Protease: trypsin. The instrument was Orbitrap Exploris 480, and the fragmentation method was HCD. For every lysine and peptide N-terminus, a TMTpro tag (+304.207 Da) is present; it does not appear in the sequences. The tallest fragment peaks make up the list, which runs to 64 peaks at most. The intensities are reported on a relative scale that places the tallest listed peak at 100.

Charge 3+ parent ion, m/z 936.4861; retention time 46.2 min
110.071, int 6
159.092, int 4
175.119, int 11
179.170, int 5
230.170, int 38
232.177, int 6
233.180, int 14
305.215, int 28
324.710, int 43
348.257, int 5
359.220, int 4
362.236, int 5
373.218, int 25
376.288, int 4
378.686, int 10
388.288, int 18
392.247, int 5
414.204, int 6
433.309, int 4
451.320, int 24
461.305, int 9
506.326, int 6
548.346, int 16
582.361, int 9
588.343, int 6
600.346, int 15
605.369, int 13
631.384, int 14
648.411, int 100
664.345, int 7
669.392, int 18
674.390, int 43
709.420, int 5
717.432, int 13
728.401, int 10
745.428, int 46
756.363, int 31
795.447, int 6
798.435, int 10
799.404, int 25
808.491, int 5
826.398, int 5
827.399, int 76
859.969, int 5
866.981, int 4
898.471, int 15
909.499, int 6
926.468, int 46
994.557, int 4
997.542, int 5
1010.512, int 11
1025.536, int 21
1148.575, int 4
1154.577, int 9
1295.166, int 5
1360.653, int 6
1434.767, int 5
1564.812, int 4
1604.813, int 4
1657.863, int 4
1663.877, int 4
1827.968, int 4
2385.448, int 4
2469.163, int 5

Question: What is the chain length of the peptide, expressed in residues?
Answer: It has 16 residues.

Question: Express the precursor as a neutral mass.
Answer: (m/z − 1.00728) × 3 = 2806.436 Da.

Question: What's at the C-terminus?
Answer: K, that is, lysine.

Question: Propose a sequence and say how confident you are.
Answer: SRGC[Trioxidation]AVVEFKM[Oxidation]EESMK (high)

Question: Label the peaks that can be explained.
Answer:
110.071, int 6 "unknown"
159.092, int 4 "unknown"
175.119, int 11 "unknown"
179.170, int 5 "unknown"
230.170, int 38 "unknown"
232.177, int 6 "unknown"
233.180, int 14 "unknown"
305.215, int 28 "cleaved tag"
324.710, int 43 "unknown"
348.257, int 5 "unknown"
359.220, int 4 "unknown"
362.236, int 5 "unknown"
373.218, int 25 "unknown"
376.288, int 4 "unknown"
378.686, int 10 "b4++"
388.288, int 18 "unknown"
392.247, int 5 "b1+"
414.204, int 6 "b5++"
433.309, int 4 "y1-H2O+"
451.320, int 24 "y1+"
461.305, int 9 "unknown"
506.326, int 6 "unknown"
548.346, int 16 "b2+"
582.361, int 9 "y2+"
588.343, int 6 "b3-NH3+"
600.346, int 15 "unknown"
605.369, int 13 "b3+"
631.384, int 14 "unknown"
648.411, int 100 "unknown"
664.345, int 7 "unknown"
669.392, int 18 "y3+"
674.390, int 43 "unknown"
709.420, int 5 "int EFK"
717.432, int 13 "unknown"
728.401, int 10 "unknown"
745.428, int 46 "unknown"
756.363, int 31 "b4+"
795.447, int 6 "unknown"
798.435, int 10 "y4+"
799.404, int 25 "a5+"
808.491, int 5 "int VEFK"
826.398, int 5 "unknown"
827.399, int 76 "b5+"
859.969, int 5 "unknown"
866.981, int 4 "unknown"
898.471, int 15 "a6+"
909.499, int 6 "unknown"
926.468, int 46 "b6+"
994.557, int 4 "unknown"
997.542, int 5 "a7+"
1010.512, int 11 "y6-CH4SO+"
1025.536, int 21 "b7+"
1148.575, int 4 "unknown"
1154.577, int 9 "b8+"
1295.166, int 5 "unknown"
1360.653, int 6 "unknown"
1434.767, int 5 "unknown"
1564.812, int 4 "unknown"
1604.813, int 4 "unknown"
1657.863, int 4 "unknown"
1663.877, int 4 "unknown"
1827.968, int 4 "unknown"
2385.448, int 4 "unknown"
2469.163, int 5 "unknown"

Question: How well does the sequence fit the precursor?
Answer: The deviation from the calculated m/z of 936.4901 is -4.3 ppm.

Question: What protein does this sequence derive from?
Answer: Heterogeneous nuclear ribonucleoprotein M (HNRNPM, P52272), residues 111 to 126.

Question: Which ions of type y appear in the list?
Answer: y1, y2, y3 and y4.